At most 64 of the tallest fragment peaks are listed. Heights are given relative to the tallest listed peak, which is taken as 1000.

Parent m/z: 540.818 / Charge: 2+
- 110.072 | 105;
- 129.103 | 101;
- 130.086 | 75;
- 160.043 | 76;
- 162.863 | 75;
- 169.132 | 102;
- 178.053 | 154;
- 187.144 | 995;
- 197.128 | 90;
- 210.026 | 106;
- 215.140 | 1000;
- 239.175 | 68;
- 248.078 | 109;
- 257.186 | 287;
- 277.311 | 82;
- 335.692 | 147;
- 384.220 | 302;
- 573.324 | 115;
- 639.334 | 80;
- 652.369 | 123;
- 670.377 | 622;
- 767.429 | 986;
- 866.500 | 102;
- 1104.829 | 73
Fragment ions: y5 (573.32) | y6 (670.38) | y6++ (335.69) | y7 (767.43) | y7++ (384.22) | y8 (866.50) | b2 (215.14) | y1-H2O (129.10) | y1-NH3 (130.09) | y6-H2O (652.37) | b2-H2O (197.13) | a2 (187.14)
Peptide: TIVPPPESLK
Chance of being right: 0.90
Close rivals: none
Molecular formula: C50H85N11O15; Intensity explained: 78%; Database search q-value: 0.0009; Residues whose order the peaks leave open: T1-I2, P6-K10

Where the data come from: The protein sample was treated with trypsin for digestion. Instrument: Q Exactive; fragmentation: HCD.